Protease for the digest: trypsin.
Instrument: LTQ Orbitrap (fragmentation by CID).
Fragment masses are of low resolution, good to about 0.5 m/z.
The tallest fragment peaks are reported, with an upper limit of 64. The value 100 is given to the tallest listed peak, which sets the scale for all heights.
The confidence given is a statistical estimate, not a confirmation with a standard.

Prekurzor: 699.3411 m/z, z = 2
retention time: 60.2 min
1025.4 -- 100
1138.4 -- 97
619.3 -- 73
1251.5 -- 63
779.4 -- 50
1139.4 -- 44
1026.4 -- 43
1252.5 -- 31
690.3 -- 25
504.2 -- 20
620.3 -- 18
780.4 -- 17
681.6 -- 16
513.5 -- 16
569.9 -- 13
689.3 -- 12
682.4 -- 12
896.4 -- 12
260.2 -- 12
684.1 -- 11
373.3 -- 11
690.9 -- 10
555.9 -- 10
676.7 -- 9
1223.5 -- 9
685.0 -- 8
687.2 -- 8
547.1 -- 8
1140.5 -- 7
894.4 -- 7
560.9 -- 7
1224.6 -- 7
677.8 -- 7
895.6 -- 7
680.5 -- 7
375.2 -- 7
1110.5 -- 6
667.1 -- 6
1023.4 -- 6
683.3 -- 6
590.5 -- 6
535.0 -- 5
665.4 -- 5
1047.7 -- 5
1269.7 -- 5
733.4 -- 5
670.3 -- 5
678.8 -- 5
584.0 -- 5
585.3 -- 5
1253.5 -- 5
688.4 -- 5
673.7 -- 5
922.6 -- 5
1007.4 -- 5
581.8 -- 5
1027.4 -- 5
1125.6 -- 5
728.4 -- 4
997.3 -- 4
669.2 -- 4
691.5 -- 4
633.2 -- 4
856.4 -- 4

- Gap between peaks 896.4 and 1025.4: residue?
  Observed 129.0, residue mass 129.0, matched to glutamate (E).

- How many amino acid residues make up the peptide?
  The peptide has 12 residues.

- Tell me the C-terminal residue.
  That is lysine (K).

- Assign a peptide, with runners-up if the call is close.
  SMREDGGYEIIK 99%

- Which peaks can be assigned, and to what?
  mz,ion
260.2,y2
373.3,y3
665.4,y5
779.4,y7
894.4,y8
1023.4,y9
375.2,b3
504.2,b4
619.3,b5
733.4,b7
896.4,b8
1025.4,b9
1138.4,b10
569.9,b10 2+
1251.5,b11
1007.4,b9-H2O
1110.5,a10
1223.5,a11
690.3,parent-H2O 2+
620.3,b5 isotope
780.4,y7 isotope
1026.4,b9 isotope
1139.4,b10 isotope
1252.5,b11 isotope

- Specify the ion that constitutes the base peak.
  m/z 1025.4 corresponds to b9, i.e. the first 9 residues (SMREDGGYE), charge 1+.

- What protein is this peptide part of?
  Glutamine synthetase nodule isozyme (GS1, P08282, Pisum sativum), residues 255 to 266; the same sequence is also encoded elsewhere (other genes: 2).